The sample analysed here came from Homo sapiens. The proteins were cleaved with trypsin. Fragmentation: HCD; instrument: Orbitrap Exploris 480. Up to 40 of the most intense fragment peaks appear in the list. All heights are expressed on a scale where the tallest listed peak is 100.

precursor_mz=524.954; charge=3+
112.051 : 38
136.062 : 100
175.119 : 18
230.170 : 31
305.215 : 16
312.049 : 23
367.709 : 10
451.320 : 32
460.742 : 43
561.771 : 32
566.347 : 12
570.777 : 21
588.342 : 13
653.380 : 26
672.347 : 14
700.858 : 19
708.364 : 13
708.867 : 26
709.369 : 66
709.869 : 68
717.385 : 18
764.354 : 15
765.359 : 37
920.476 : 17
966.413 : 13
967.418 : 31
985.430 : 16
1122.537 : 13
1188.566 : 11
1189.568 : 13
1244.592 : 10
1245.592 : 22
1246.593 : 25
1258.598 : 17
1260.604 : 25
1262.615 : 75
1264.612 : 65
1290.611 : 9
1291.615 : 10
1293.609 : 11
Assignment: [TMTpro]-GRSEADSDK[TMTpro] (prob. 0.99)
Modifications: a TMTpro tag on the N-terminus and a TMTpro tag on K9
Chemical formula: C52[13C]14H111N15[15N]4O24
Theoretical neutral mass: 1571.8400 Da
Explained intensity: 22%
Backbone bonds with an ion: 4 of 8
Source protein: Desmoplakin (DSP, P15924)
Protein's organism: Homo sapiens
Observed mass: 1571.840 Da
Fragment matches:
112.051 : 38 <unknown>
136.062 : 100 <unknown>
175.119 : 18 <unknown>
230.170 : 31 <unknown>
305.215 : 16 <cleaved tag>
312.049 : 23 <unknown>
367.709 : 10 <b4^2>
451.320 : 32 <y1>
460.742 : 43 <b6^2>
561.771 : 32 <b8^2>
566.347 : 12 <y2>
570.777 : 21 <unknown>
588.342 : 13 <b3-NH3>
653.380 : 26 <y3>
672.347 : 14 <unknown>
700.858 : 19 <unknown>
708.364 : 13 <unknown>
708.867 : 26 <unknown>
709.369 : 66 <unknown>
709.869 : 68 <unknown>
717.385 : 18 <b4-NH3>
764.354 : 15 <unknown>
765.359 : 37 <unknown>
920.476 : 17 <b6>
966.413 : 13 <unknown>
967.418 : 31 <unknown>
985.430 : 16 <unknown>
1122.537 : 13 <b8>
1188.566 : 11 <unknown>
1189.568 : 13 <unknown>
1244.592 : 10 <unknown>
1245.592 : 22 <unknown>
1246.593 : 25 <unknown>
1258.598 : 17 <unknown>
1260.604 : 25 <unknown>
1262.615 : 75 <unknown>
1264.612 : 65 <unknown>
1290.611 : 9 <unknown>
1291.615 : 10 <unknown>
1293.609 : 11 <unknown>